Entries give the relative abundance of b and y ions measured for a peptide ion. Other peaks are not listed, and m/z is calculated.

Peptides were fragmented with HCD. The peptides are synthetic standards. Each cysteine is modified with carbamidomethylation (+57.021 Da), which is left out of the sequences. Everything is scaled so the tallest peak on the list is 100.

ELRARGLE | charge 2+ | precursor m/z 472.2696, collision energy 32
148.060	15	y1
243.134	1	b2
261.145	2	y2
313.690	6	b5^2
342.201	6	b6^2
351.206	7	y6^2
398.743	13	b7^2
399.235	11	b3
407.748	100	y7^2
470.272	1	b4
474.267	3	y4
545.304	13	y5

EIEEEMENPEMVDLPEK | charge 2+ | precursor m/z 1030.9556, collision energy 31
147.113	11	y1
243.134	19	b2
276.155	4	y2
372.177	16	b3
373.208	100	y3
486.292	34	y4
501.219	12	b4
601.319	34	y5
630.262	17	b5
700.388	20	y6
761.302	13	b6
831.428	11	y7
890.345	5	b7
1057.523	94	y9
1171.566	36	y10
1300.609	25	y11
1431.649	23	y12

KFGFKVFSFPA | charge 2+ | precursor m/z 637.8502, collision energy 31
187.108	100	y2
276.171	3	b2
334.176	6	y3
480.261	3	b4
544.800	3	b9^2
593.326	3	b10^2
608.355	2	b5
707.424	3	b6
795.440	2	y7
854.492	4	b7
941.524	5	b8
942.508	3	y8
999.530	2	y9
1088.593	29	b9
1146.598	2	y10

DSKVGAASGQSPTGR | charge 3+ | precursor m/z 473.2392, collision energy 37
175.119	10	y1
203.066	4	b2
215.624	28	y4^2
232.140	9	y2
259.140	4	y5^2
315.166	1	b7^2
331.161	3	b3
333.188	22	y3
387.193	3	b9^2
430.241	100	y4
487.251	6	b5
517.273	76	y5
558.288	13	b6
629.325	14	b7
645.331	10	y6
702.353	13	y7
716.357	3	b8
773.379	3	b9
789.385	7	y8

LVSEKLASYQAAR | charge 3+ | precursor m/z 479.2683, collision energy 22
213.160	19	b2
304.661	1	y5^2
317.193	5	y3
445.252	6	y4
504.285	4	y9^2
568.807	2	y10^2
608.315	2	y5
612.323	100	y11^2
661.857	11	y12^2
695.347	3	y6
766.384	3	y7
879.468	2	y8

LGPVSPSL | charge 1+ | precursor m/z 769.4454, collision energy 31
219.134	20	y2
268.166	17	b3
316.187	100	y3
367.234	8	b4
403.219	70	y4
454.266	34	b5
551.319	5	b6
599.340	33	y6
638.351	6	b7
656.361	11	y7

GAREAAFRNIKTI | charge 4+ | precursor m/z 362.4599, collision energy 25
129.066	17	b2
132.102	40	y1
143.087	7	b3^2
207.608	5	b4^2
233.150	68	y2
243.127	17	b5^2
278.646	4	b6^2
285.167	33	b3
321.531	3	y8^3
361.245	10	y3
372.740	8	y6^2
405.563	3	b11^3
414.210	43	b4
430.230	5	b8^2
439.246	16	b12^3
440.258	64	y11^3
446.274	100	y7^2
463.937	55	y12^3
481.793	91	y8^2
485.247	42	b5
487.252	13	b9^2
517.311	12	y9^2
556.284	5	b6
607.841	12	b11^2

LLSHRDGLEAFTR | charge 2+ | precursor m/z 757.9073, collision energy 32
175.119	79	y1
227.175	21	b2
276.167	15	y2
423.235	9	y3
451.266	12	b4
494.272	88	y4
511.275	21	b9^2
532.778	12	y9^2
546.793	38	b10^2
601.307	15	y10^2
607.367	21	b5
620.328	12	b11^2
623.315	15	y5
644.823	35	y11^2
670.852	9	b12^2
722.394	62	b6
736.399	32	y6
793.420	100	y7
908.447	53	y8
1021.543	56	b9
1092.580	35	b10
1239.648	26	b11
1340.696	15	b12

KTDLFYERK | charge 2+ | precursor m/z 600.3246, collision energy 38
147.113	12	y1
230.150	9	b2
303.214	16	y2
345.177	9	b3
432.257	12	y3
536.277	8	y8^2
595.320	36	y4
742.388	59	y5
855.472	72	y6
970.499	73	y7
1053.536	11	b8
1071.547	100	y8

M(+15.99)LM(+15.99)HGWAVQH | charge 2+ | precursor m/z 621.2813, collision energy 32
156.077	100	y1
261.127	7	b2
284.135	14	y2
383.204	7	y3
454.241	8	y4
491.222	10	y8^2
602.242	6	b5
640.320	5	y5
697.342	11	y6
788.322	9	b6
834.401	16	y7
859.359	17	b7
958.427	25	b8
981.436	6	y8